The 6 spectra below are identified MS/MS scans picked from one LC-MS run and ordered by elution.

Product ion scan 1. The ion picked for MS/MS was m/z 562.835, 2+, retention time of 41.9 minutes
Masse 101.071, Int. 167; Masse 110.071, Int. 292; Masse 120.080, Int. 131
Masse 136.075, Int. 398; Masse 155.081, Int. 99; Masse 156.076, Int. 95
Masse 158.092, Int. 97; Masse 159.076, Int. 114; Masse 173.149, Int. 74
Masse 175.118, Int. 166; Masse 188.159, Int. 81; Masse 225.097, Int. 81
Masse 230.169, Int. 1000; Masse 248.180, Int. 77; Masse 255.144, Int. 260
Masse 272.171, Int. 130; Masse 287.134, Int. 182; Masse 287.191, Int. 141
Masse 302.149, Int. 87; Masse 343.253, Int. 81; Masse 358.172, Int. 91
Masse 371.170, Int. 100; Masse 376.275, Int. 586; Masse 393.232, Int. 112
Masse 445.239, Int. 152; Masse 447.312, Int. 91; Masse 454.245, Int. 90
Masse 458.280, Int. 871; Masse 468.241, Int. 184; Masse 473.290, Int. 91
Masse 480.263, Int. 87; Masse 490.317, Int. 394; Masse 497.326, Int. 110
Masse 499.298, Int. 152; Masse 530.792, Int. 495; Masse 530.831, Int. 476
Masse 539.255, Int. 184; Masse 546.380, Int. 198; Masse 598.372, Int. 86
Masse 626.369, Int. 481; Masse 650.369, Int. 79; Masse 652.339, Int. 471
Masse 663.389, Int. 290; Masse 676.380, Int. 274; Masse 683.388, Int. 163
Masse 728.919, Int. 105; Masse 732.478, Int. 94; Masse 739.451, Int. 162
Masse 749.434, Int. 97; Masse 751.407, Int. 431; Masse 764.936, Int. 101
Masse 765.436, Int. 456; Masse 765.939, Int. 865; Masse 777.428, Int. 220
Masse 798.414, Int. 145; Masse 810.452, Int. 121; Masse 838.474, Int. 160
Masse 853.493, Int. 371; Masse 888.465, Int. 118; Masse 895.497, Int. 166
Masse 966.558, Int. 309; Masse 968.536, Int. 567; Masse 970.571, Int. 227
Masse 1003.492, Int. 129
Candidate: [TMT6plex]-GPIEINPR
Posterior probability: 0.90
Next best: none
Assignments: 158.09 y1-17, 175.12 y1, 230.17 intact tag, 255.14 y2-17, 272.17 y2, 287.19 b1, 497.33 b3, 499.30 y4, 598.37 a4, 626.37 b4, 739.45 b5, 838.47 y7, 853.49 b6

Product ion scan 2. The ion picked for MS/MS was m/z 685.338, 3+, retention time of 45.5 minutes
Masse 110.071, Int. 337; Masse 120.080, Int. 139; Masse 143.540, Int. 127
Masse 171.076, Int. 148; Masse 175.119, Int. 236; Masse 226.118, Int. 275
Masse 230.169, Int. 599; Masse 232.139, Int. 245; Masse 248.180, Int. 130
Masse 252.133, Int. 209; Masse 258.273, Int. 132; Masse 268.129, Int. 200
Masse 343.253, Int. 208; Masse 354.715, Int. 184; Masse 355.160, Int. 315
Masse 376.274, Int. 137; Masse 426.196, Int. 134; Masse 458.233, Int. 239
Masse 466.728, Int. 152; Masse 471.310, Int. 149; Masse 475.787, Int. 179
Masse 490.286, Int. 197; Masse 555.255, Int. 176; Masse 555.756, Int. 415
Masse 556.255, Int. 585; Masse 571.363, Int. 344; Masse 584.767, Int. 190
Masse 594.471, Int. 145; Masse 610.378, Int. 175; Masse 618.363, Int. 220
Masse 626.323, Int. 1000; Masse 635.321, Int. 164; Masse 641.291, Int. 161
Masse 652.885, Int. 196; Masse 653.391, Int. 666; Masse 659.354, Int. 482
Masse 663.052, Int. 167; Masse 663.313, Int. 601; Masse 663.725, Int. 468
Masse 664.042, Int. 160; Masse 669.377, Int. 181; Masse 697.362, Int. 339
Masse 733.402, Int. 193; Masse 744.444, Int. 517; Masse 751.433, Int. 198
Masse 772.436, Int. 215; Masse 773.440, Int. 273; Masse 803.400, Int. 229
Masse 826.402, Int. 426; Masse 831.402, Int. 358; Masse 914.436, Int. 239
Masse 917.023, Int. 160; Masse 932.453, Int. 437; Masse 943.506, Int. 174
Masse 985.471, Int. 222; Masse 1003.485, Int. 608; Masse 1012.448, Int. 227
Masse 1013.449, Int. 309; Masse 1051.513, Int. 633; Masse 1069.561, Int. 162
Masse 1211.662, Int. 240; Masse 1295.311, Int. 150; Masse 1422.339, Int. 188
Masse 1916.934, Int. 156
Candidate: [TMT6plex]-LC[Carbamidomethyl]C[Carbamidomethyl]PATAPQEAPAPEGR
Posterior probability: 0.99
Next best: none
Assignments: 175.12 y1, 230.17 intact tag, 232.14 y2, 343.25 b1, 355.16 internal PQE, 426.20 internal APQE, 458.23 y4, 626.32 y6, 635.32 a3, 663.31 b3, 697.36 y7, 826.40 y8, 831.40 b5, 914.44 b6-18, 932.45 b6, 985.47 b7-18, 1003.49 b7, 1051.51 y10

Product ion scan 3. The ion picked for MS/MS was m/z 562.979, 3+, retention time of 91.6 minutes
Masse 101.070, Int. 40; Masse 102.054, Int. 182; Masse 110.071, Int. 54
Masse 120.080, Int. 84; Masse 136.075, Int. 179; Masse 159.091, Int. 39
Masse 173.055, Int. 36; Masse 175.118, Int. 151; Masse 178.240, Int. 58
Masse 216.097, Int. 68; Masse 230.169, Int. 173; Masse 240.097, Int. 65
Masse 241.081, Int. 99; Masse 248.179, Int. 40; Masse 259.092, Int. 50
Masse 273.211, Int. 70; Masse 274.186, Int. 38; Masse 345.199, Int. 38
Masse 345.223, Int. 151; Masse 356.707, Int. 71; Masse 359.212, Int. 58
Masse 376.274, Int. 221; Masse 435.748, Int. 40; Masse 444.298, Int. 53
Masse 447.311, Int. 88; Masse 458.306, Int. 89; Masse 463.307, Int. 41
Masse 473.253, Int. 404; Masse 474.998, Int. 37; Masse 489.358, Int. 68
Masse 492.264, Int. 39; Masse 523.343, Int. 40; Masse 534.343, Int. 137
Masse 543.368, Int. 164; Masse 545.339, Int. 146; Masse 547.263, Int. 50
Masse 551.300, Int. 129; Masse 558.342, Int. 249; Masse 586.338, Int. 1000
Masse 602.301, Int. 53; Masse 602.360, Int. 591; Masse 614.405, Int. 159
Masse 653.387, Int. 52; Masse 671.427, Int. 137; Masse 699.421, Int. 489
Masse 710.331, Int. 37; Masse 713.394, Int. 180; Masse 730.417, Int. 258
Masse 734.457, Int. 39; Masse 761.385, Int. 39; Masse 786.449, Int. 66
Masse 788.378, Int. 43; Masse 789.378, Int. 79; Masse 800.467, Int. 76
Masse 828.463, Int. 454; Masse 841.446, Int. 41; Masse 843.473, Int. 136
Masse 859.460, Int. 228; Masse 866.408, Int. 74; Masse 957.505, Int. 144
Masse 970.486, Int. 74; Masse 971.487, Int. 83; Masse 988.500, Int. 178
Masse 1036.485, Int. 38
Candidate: [TMT6plex]-ENLLEEQGSIAVR
Posterior probability: 0.99
Next best: none
Assignments: 101.07 imm(Q), 102.05 imm(E), 175.12 y1, 230.17 intact tag, 241.08 internal EE-18, 259.09 internal EE, 274.19 y2, 345.22 y3, 356.71 y7-18^2, 359.21 b1, 458.31 y4, 473.25 b2, 545.34 y5, 551.30 y10^2, 558.34 a3, 586.34 b3, 602.36 y6, 671.43 a4, 699.42 b4, 713.39 y7-17, 730.42 y7, 800.47 a5, 828.46 b5, 841.45 y8-18, 859.46 y8, 957.51 b6, 970.49 y9-18, 971.49 y9-18 M+1, 988.50 y9

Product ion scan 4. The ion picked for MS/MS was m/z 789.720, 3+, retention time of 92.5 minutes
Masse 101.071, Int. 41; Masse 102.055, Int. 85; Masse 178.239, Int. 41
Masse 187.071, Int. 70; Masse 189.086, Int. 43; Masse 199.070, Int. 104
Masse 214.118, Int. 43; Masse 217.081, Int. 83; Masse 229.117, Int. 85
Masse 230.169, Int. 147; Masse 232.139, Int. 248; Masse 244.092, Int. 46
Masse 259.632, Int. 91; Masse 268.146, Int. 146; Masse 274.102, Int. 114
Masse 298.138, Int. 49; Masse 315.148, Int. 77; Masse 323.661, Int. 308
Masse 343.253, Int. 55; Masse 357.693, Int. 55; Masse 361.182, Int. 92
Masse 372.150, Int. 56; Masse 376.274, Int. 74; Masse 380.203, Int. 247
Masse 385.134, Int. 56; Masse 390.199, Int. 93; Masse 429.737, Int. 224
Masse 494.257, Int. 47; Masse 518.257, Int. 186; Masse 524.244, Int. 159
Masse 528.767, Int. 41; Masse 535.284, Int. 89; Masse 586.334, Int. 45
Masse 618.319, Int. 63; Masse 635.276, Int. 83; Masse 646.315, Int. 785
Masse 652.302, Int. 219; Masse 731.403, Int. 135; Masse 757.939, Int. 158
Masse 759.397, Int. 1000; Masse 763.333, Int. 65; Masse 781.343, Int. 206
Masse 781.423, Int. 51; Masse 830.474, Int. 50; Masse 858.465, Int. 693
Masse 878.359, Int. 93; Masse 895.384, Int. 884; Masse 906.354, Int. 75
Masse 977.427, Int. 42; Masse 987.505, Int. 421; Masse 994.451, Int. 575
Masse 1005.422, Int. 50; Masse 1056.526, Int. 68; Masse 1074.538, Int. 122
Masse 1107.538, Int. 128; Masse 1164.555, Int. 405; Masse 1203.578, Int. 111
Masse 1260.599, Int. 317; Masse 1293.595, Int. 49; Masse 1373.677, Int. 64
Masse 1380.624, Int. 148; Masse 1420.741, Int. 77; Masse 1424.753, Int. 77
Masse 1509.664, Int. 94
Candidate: [TMT6plex]-C[Carbamidomethyl]QQLVESEGLVNEQYEGR
Posterior probability: 0.99
Next best: none
Assignments: 101.07 imm(Q), 102.06 imm(E), 187.07 internal EG, 189.09 internal ES-28, 199.07 internal ES-18, 214.12 internal VN, 217.08 internal ES, 229.12 internal VE, 230.17 intact tag, 232.14 y2, 244.09 internal NE, 274.10 internal SEG, 361.18 y3, 372.15 internal NEQ, 390.20 b1, 518.26 b2, 524.24 y4, 618.32 a3, 635.28 y5-17, 646.32 b3, 652.30 y5, 731.40 a4, 759.40 b4, 763.33 y6-18, 781.34 y6, 830.47 a5, 858.47 b5, 878.36 y7-17, 895.38 y7, 977.43 y8-17, 987.51 b6, 994.45 y8, 1056.53 b7-18, 1074.54 b7, 1107.54 y9, 1164.56 y10, 1203.58 b8, 1260.60 b9, 1293.60 y11, 1373.68 b10, 1380.62 y12, 1509.66 y13

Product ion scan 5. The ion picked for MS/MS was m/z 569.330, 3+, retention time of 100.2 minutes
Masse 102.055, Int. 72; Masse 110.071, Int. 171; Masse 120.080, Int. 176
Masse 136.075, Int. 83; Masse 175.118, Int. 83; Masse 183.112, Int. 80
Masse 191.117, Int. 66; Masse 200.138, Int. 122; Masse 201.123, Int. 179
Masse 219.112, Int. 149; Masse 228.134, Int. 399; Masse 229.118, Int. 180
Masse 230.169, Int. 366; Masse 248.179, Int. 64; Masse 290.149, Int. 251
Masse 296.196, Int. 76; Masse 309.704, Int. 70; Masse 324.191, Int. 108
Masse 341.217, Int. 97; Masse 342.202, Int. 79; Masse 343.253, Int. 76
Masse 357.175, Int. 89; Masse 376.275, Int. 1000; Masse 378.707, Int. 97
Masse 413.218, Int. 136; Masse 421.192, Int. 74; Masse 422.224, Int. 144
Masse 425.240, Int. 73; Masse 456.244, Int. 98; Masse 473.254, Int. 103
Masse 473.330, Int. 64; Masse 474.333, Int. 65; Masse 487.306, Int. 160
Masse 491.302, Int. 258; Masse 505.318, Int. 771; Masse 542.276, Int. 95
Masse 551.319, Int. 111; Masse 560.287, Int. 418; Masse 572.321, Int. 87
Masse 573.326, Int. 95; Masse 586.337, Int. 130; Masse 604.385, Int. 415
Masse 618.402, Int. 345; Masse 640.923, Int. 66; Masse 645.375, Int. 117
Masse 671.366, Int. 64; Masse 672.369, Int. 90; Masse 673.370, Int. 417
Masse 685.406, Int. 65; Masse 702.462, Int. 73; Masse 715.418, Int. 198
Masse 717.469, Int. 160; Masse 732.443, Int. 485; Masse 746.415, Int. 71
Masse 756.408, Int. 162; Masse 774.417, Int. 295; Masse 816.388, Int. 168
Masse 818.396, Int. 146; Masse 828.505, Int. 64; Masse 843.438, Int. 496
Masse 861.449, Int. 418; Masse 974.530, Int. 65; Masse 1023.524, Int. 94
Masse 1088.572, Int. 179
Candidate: [TMT6plex]-NESLTSLNLEK[TMT6plex]
Posterior probability: 0.99
Next best: none
Assignments: 102.06 imm(E), 183.11 internal SL-18, 200.14 internal LN-28, 201.12 internal SL, 228.13 internal LN, 230.17 intact tag, 309.70 y3^2, 341.22 internal LNL, 357.18 internal NLE, 376.28 y1, 473.25 b2, 487.31 y2-18, 505.32 y2, 542.28 b3-18, 560.29 b3, 618.40 y3, 645.38 a4, 673.37 b4, 715.42 y4-17, 732.44 y4, 756.41 b5-18, 774.42 b5, 828.51 y5-17, 843.44 b6-18, 861.45 b6, 974.53 b7, 1088.57 b8

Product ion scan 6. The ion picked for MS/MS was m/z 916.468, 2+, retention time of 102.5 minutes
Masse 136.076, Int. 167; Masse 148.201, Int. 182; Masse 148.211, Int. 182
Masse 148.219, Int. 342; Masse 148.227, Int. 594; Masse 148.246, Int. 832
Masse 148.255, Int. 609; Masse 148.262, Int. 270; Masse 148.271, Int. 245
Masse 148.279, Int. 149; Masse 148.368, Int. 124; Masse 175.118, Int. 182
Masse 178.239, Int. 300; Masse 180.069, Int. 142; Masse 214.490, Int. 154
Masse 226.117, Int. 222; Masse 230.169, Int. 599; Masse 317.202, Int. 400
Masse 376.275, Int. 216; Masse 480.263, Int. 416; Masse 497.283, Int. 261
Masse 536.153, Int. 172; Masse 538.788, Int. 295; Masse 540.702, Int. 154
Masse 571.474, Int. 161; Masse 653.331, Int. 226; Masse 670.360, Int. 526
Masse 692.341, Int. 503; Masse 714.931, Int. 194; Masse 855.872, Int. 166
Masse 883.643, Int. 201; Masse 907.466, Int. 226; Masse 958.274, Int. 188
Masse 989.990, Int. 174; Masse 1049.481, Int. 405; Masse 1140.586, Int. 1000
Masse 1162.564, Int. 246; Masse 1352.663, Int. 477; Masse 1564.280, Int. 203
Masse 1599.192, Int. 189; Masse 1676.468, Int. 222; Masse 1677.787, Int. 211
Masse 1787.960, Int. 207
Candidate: [TMT6plex]-SYPDGWNLPGGGVQR
Posterior probability: 0.90
Next best: none
Assignments: 136.08 imm(Y), 175.12 y1, 230.17 intact tag, 317.20 b1, 480.26 b2, 653.33 y7-17, 670.36 y7, 692.34 b4, 907.47 prec-18^2, 1049.48 b7, 1140.59 y11, 1162.56 b8, 1352.66 y13

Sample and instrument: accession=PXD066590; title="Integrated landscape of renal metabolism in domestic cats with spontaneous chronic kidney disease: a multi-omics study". The sample analysed here came from Felis catus. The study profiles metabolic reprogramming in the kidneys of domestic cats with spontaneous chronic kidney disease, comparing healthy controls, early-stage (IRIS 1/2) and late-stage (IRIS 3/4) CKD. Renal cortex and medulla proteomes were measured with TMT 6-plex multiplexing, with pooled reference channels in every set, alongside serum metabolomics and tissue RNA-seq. Tissue bead-beaten in RIPA, spiked with beta-lactoglobulin, reduced, alkylated, acetone precipitated, trypsin/Lys-C digested, TMT 6-plex labelled, pooled, RP and SCX cleaned; nanoLC-MS/MS on Orbitrap Fusion Lumos, three injections per TMT set. The sample: material: kidney cortex. The digestion used trypsin. Acquired on Orbitrap Fusion Lumos.